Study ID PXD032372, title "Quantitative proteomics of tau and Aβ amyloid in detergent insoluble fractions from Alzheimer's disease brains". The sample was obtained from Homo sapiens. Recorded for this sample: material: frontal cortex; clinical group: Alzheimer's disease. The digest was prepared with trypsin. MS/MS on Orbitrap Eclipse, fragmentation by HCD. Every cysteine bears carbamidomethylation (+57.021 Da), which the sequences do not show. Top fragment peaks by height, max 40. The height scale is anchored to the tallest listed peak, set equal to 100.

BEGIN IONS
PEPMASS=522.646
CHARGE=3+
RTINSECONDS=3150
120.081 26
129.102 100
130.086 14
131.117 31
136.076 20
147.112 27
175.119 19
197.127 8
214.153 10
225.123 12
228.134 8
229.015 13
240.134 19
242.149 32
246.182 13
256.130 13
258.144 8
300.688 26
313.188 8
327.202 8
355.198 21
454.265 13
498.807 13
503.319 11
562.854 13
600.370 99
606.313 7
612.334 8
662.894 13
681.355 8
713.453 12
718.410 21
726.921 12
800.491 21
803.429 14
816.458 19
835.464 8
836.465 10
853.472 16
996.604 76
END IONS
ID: IQAEKPVSIPSAVVK - 99%
Mods: none | Bonds covered: 11 of 14 | Protein match: Reticulon-3 (RTN3, O95197) | Position in protein: 519-533 | Species: Homo sapiens | Neutral mass: 1564.916 Da
Assignments:
ion	m/z
y_1-18	129.102
y_1-17	130.086
y_1	147.112
internal-PV	197.127
a_2	214.153
b_2-17	225.123
internal-EK-18	240.134
b_2	242.149
y_2	246.182
internal-PSA	256.130
internal-EK	258.144
y_6^2+	300.688
b_3	313.188
internal-EKP	355.198
internal-EKPV	454.265
y_10^2+	498.807
y_5	503.319
y_11^2+	562.854
y_6	600.370
y_13^2+	662.894
y_7	713.453
y_14-17^2+	718.410
y_14^2+	726.921
y_8	800.491
b_8-18	835.464
b_8	853.472
y_10	996.604